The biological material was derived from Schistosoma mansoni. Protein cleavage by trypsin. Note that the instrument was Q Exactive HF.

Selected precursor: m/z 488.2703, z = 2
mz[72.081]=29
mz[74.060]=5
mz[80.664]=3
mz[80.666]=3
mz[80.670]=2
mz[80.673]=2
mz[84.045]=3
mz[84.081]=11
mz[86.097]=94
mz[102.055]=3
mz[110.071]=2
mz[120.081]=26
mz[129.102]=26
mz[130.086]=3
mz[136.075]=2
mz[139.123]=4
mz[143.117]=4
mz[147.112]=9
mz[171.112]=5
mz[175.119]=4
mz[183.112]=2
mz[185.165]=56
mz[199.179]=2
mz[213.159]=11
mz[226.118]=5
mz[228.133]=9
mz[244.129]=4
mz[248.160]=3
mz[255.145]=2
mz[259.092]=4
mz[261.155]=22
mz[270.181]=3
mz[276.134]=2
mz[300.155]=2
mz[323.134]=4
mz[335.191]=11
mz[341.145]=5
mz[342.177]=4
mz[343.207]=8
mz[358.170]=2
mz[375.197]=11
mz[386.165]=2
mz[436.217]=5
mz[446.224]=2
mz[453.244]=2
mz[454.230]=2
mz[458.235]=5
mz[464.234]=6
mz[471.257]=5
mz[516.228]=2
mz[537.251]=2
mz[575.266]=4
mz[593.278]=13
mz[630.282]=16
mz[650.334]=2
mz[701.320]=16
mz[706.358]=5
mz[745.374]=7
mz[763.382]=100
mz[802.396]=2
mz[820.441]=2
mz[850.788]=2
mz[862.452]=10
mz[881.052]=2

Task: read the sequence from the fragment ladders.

Neutral mass 974.526 Da (precursor m/z 488.2703, 2+).

y ladder as read from the C-terminus, with water plus a proton (19.018) as the base:
y1 147.112: +128.094 = K
y2 248.160: +101.048 = T
y3 335.191: +87.031 = S
y4 464.234: +129.043 = E
y5 593.278: +129.044 = E
y6 706.358: +113.080 = L/I
y7 763.382: +57.024 = G
y8 862.452: +99.070 = V
Step from the last y ion to MH+: 113.08 = L/I

Starting from a proton (1.007), the b series reads from the N-terminus:
b2 213.159: +212.152 = a gap consistent with L/I + V
b3 270.181: +57.022 = G

Peptide: LVGIEESTK | calculated mass: 974.528 Da. The steps do not tell L from I, so the letters chosen there are not shown by the ladders.

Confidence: near certain
Peak assignments: imm V at 72.081, imm T at 74.060, imm E-H2O at 84.045, imm K-NH3 at 84.081, imm L/I at 86.097, imm E at 102.055, y1-H2O at 129.102, y1-NH3 at 130.086, int. GI-CO at 143.117, y1 at 147.112, int. GI at 171.112, a2 at 185.165, b2 at 213.159, y2 at 248.160, int. EE at 259.092, b3 at 270.181, int. GIE at 300.155, y3 at 335.191, y4-H2O at 446.224, y4 at 464.234, y5-H2O at 575.266, y5 at 593.278, y6 at 706.358, y7-H2O at 745.374, y7 at 763.382, y8 at 862.452